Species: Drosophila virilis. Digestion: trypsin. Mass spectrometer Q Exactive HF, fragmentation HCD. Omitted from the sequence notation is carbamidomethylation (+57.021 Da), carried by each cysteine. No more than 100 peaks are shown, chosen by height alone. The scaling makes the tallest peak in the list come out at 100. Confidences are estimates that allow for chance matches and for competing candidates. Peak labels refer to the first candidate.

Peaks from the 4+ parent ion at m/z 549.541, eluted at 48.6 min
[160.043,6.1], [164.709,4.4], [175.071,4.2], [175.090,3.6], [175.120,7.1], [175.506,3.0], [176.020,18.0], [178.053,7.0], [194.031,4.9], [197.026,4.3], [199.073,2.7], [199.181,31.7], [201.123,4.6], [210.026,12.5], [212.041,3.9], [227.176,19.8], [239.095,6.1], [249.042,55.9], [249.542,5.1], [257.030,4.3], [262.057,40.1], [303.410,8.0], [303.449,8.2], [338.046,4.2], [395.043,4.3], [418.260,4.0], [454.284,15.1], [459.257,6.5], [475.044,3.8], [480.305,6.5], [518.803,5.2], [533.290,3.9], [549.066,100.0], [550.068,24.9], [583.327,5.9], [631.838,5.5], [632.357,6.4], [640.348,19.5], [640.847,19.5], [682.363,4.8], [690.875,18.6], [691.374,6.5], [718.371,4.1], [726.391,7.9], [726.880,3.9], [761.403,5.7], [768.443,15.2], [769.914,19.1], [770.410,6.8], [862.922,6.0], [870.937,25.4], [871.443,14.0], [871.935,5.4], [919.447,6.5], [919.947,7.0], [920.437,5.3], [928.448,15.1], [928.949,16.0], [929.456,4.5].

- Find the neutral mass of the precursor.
  The value is 2194.135 Da, the product of (m/z − 1.00728) and 4.

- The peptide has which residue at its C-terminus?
  R, arginine.

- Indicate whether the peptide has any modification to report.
  The answer is no.

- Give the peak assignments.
  y1 = 175.120, a2 = 199.181, b2 = 227.176, y7++ = 454.284, y8++ = 518.803, y9++ = 583.327, y10-NH3++ = 631.838, y10++ = 640.348, y10++ iso1 = 640.847, y11-NH3++ = 682.363, y11++ = 690.875, y11++ iso1 = 691.374, y12++ = 726.391, y13++ = 769.914, y13++ iso1 = 770.410, y15++ = 870.937, y15++ iso1 = 871.443, y16-H2O++ = 919.447, y16-H2O++ iso1 = 919.947, y16++ = 928.448, y16++ iso1 = 928.949, y16++ iso2 = 929.456

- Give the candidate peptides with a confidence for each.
  * LLIDSDSATNEEPTHKLRR - very high, 99%

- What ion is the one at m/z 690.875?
  The peak at m/z 690.875 comes from y11++, that is, the last 11 residues (TNEEPTHKLRR), charge 2+.

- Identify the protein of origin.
  DNA helicase (Dvir\GJ10883, B4M466), residues 217 to 235.

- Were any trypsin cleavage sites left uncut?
  After K16 and R18; 2 in total.